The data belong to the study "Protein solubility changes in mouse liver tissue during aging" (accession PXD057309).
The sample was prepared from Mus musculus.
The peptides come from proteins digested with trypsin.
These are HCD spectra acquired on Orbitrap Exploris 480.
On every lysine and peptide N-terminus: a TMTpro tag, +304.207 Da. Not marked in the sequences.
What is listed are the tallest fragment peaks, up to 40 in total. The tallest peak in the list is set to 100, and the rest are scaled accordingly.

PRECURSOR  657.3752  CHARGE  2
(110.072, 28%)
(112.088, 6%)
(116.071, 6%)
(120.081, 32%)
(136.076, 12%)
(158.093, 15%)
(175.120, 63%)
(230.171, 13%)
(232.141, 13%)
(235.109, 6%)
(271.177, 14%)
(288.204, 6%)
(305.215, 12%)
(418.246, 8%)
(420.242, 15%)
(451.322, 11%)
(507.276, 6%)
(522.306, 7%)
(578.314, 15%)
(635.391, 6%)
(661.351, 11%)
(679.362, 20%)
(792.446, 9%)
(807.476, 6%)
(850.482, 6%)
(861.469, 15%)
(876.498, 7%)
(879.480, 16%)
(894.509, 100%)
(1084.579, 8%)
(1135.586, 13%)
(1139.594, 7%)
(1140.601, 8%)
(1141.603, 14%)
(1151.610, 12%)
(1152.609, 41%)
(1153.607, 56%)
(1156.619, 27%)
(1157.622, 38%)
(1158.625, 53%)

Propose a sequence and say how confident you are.
DSATLSFLR
Confidence: 0.99

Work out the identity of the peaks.
y8 at 894.509 | y1 at 175.120 | imm. F at 120.081 | b4 at 679.362 | b6 at 879.480 | b1 at 420.242 | b3 at 578.314 | b6-H2O at 861.469 | y1-NH3 at 158.093 | y2-NH3 at 271.177 | whole tag at 305.215 | b4-H2O at 661.351 | b5 at 792.446 | y3-NH3 at 418.246 | y8-H2O at 876.498 | y4 at 522.306 | y5 at 635.391 | imm. R-NH3 at 112.088 | y2 at 288.204 | b2 at 507.276 | y7 at 807.476 | SF internal at 235.109

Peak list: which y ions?
y1, y2, y4, y5, y7 and y8.

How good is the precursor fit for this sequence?
Compared with the calculated m/z (657.3729), the error amounts to +3.6 ppm.

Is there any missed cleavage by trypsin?
No site was missed.